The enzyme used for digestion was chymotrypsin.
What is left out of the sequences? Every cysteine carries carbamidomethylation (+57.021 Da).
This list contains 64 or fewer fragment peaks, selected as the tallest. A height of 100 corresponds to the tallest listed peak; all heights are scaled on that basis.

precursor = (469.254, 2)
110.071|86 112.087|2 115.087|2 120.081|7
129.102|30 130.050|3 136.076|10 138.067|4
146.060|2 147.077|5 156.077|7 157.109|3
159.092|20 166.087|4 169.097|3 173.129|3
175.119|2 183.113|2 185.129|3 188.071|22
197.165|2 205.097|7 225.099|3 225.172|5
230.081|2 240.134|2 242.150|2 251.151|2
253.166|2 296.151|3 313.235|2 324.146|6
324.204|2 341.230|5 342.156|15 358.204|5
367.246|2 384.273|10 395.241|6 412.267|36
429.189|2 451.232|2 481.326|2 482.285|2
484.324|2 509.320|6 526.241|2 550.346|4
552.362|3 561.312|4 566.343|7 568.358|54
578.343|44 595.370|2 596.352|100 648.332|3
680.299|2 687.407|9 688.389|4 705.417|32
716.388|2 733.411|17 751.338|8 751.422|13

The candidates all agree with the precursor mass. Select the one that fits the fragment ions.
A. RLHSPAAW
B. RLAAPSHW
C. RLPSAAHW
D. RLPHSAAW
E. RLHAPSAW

The answer is RLAAPSHW, option B.

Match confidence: almost certain, 99%
Marked peaks: 110.071 is H immonium; 112.087 is R-NH3 immonium; 159.092 is W immonium; 169.097 is int. AP; 185.129 is int. LA; 205.097 is y1; 225.099 is int. SH; 240.134 is int. AAP; 253.166 is b2-NH3; 313.235 is a3; 324.146 is y2-H2O; 324.204 is b3-NH3; 341.230 is b3; 342.156 is y2; 358.204 is b7-H2O(2+); 384.273 is a4; 395.241 is b4-NH3; 412.267 is b4; 429.189 is y3; 481.326 is a5; 509.320 is b5; 526.241 is y4; 568.358 is a6; 578.343 is b6-H2O; 596.352 is b6; 705.417 is a7; 716.388 is b7-NH3; 733.411 is b7